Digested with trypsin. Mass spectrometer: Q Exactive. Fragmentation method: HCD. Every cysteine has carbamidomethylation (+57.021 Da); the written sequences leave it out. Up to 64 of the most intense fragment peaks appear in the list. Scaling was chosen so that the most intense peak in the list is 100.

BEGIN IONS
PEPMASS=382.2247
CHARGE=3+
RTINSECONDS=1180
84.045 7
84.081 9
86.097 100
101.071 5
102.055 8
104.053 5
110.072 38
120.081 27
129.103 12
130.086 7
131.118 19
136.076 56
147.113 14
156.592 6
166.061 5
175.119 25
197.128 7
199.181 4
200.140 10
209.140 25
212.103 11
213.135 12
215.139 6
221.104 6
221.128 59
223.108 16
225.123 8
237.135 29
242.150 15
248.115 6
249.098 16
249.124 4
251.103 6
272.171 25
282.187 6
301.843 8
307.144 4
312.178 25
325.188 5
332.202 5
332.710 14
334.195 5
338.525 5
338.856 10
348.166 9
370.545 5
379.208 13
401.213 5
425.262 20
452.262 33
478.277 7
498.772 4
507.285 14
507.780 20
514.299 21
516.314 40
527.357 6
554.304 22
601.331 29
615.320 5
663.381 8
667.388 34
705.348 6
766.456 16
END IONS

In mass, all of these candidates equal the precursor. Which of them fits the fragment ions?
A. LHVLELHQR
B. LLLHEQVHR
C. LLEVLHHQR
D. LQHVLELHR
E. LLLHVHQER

The answer is D. Count of matched b and y ions: 1 for A, 3 for B, 1 for C, 13 for D and 1 for E.

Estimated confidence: 99%
Identified fragments: 84.045 [immonium E-H2O], 86.097 [immonium L/I], 101.071 [immonium Q], 102.055 [immonium E], 110.072 [immonium H], 156.592 [y2²⁺], 175.119 [y1], 209.140 [internal HV-CO], 213.135 [y3²⁺], 225.123 [b2-NH3], 237.135 [internal HV], 242.150 [b2], 301.843 [y7³⁺], 312.178 [y2], 334.195 [y5²⁺], 379.208 [b3], 425.262 [y3], 452.262 [y7²⁺], 478.277 [b4], 507.285 [y8-H2O²⁺], 507.780 [y8-NH3²⁺], 554.304 [y4], 667.388 [y5], 766.456 [y6]